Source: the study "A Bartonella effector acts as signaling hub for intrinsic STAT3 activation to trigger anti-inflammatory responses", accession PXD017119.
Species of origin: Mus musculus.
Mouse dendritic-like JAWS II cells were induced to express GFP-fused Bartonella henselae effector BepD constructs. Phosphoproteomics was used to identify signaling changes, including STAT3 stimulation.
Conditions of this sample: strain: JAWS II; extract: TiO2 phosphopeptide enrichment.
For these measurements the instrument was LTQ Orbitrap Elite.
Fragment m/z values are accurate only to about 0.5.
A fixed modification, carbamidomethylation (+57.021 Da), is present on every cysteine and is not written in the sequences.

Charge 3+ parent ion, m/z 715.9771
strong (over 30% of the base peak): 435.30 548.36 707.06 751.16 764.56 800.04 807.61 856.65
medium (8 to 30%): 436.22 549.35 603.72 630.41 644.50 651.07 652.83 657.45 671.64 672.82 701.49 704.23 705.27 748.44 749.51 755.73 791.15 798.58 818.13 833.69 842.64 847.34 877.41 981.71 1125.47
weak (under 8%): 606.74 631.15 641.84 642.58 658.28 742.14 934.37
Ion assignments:
435.30: y3
436.22: y3 isotope
548.36: y4
549.35: y4 isotope
606.74: b10²⁺
651.07: b12-H3PO4²⁺
748.44: y6
749.51: y6 isotope
751.16: b14-H3PO4²⁺
764.56: b13²⁺
800.04: b14²⁺
807.61: b15-H3PO4²⁺
833.69: y14²⁺
847.34: b15-H2O²⁺
856.65: b15²⁺
877.41: y7
934.37: y8
981.71: y16²⁺
1125.47: b9
Assignment: ALS(ph)EEKEEESGEEALPYR
Match probability: 75%
Lower-ranked matches: ALSEEKEEES(ph)GEEALPYR 20%
Same sequence; the site is what is uncertain.
From protein: SAM domain-containing protein SAMSN-1 (Samsn1, P57725)
Position in protein: 88-105
Protein's organism: Mus musculus